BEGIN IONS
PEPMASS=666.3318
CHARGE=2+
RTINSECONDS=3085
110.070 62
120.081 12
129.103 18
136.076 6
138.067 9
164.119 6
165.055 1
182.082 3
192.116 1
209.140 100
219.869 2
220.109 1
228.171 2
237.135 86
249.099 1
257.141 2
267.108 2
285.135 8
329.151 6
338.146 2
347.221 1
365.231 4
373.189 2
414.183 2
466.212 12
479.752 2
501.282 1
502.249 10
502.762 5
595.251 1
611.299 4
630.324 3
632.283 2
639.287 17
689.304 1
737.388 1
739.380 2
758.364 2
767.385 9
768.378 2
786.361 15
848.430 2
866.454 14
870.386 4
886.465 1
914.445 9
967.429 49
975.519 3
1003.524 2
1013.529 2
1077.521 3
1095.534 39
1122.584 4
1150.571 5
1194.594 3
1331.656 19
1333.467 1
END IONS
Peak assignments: y1 at 182.082 | y2 at 329.151 | y3 at 466.212 | y4 at 595.251 | y7 at 870.386 | y8 at 967.429 | y9 at 1095.534 | y10 at 1194.594 | b2 at 237.135 | b3 at 365.231 | b8 at 866.454 | b9 at 1003.524 | b9^2 at 502.249 | b10 at 1150.571 | y9-H2O at 1077.521 | b3-H2O at 347.221 | b8-H2O at 848.430 | a2 at 209.140 | a9 at 975.519 | a10 at 1122.584 | parent at 1331.656 | internal VK at 228.171 | internal EH-H2O at 249.099 | internal HF-CO at 257.141 | internal EH at 267.108 | internal HF at 285.135 | internal AEH at 338.146 | internal PGFA at 373.189 | internal PGFAEH at 639.287 | immonium H at 110.070 | immonium F at 120.081 | immonium Y at 136.076
Candidate sequences:
* HVKPGFAEHFY | near certain
Modified residues: none; Chemical formula: C65H86N16O15; Mass error: +2.4 ppm; Explained intensity: 82%; Bond coverage: 8 of 10; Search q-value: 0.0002; Species: Homo sapiens

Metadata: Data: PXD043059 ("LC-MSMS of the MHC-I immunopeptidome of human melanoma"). Sample from Homo sapiens. The sample: extract: MHC class I immunoprecipitated peptides. No enzymatic digestion preceded the measurement of these peptides. The experiment used orbitrap as its mass spectrometer.